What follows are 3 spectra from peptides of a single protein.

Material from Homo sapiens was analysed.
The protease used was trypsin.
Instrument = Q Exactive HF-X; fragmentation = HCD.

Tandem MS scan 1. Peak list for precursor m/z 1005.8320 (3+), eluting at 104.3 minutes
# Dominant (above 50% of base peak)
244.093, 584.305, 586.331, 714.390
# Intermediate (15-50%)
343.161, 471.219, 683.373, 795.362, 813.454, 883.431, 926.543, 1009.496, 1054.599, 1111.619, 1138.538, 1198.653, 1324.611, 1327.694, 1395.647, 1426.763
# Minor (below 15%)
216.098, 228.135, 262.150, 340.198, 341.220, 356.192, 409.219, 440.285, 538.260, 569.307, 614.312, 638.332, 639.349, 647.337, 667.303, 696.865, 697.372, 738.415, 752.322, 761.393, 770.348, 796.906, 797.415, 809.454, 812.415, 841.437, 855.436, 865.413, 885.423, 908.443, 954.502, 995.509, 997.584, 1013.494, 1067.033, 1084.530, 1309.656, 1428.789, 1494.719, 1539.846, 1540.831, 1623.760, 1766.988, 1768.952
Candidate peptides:
  (-17.03)-QWTDKQLPNKAVEVAWETLQEEFSR	99%
Annotation: 1324.611 [y10], 883.431 [b7], 1138.538 [y9], 1395.647 [y11], 1009.496 [y8], 795.362 [y6], 908.443 [y7], 770.348 [b6], 639.349 [int. PNKAVE], 1623.760 [y13], 667.303 [y5], 1494.719 [y12], 761.393 [b13 2+], 340.198 [int. PNK], 409.219 [y3], 1067.033 [y18 2+], 538.260 [y4], 865.413 [b7-H2O], 647.337 [b11 2+], 855.436 [a7], 696.865 [b12 2+], 638.332 [b11-H2O 2+], 262.150 [y2]

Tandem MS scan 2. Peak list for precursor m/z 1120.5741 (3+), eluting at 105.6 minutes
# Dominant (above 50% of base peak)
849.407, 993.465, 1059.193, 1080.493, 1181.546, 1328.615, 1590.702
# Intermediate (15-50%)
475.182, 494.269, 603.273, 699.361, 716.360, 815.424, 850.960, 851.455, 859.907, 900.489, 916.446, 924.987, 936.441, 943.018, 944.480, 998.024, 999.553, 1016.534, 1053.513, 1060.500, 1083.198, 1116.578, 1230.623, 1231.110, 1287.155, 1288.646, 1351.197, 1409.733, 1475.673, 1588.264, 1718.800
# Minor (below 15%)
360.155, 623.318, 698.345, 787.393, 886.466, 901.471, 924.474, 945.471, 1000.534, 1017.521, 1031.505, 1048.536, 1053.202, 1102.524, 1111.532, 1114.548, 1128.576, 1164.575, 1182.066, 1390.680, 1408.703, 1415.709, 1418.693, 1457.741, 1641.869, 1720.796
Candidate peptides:
  LAPDFDKIVESLSLLKDFFTSGSPEETAFR	99%
Annotation: 1181.546 [y11], 1059.193 [y28 3+], 1080.493 [y10], 1328.615 [y12], 849.407 [y7], 1590.702 [y14], 993.465 [y9], 1475.673 [y13], 475.182 [int. PDFD], 936.441 [y8], 900.489 [b8], 1230.623 [y22 2+], 603.273 [int. PDFDK], 943.018 [b17 2+], 1718.800 [y15], 1116.578 [y20 2+], 859.907 [y15 2+], 716.360 [int. PDFDKI], 1287.155 [y23 2+], 1588.264 [y28 2+], 1016.534 [b18 2+], 999.553 [b9], 494.269 [y4], 699.361 [b13-H2O 2+], 916.446 [y16 2+], 1351.197 [y24 2+], 1128.576 [b10], 1408.703 [y25 2+], 1114.548 [prec-H2O 3+], 787.393 [b7], 360.155 [int. PDF], 623.318 [y5]

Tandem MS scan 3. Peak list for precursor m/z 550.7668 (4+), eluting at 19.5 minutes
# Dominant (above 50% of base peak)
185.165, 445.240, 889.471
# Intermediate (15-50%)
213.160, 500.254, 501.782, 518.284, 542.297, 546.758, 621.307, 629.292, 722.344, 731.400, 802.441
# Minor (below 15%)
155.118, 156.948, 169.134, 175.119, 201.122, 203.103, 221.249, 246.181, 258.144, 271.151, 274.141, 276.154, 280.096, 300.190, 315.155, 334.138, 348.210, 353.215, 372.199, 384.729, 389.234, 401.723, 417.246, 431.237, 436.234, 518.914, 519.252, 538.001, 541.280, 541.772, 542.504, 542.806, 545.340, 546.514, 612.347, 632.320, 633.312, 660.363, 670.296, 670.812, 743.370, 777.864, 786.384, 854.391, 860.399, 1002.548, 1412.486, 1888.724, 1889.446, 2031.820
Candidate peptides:
  NRTQEQCVHNETKNELEK	99%
Annotation: 722.344 [y12 2+], 500.254 [b4], 621.307 [y10 2+], 629.292 [b5], 518.284 [y4], 632.320 [y5], 546.514 [prec-NH3 4+], 777.864 [y13-NH3 2+], 389.234 [y3], 431.237 [y7 2+], 315.155 [b5 2+], 276.154 [y2], 258.144 [y2-H2O], 670.296 [b11 2+], 271.151 [b2], 372.199 [b3], 786.384 [y13 2+]
Probable co-eluting peptide: VLSAADKGNVK [z=2] - 213.160 [b2], 246.181 [y2], 300.190 [b3], 417.246 [y4], 545.340 [y5], 660.363 [y6], 731.400 [y7], 802.441 [y8], 889.471 [y9]

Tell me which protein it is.
Dynamin-like GTPase OPA1, mitochondrial (OPA1, O60313).

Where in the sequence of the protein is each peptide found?
LAPDFDKIVESLSLLKDFFTSGSPEETAFR (165-194), QWTDKQLPNKAVEVAWETLQEEFSR (659-683), NRTQEQCVHNETKNELEK (780-797).

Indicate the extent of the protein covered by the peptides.
The peptides cover 73 of the 960 residues, i.e. 8%.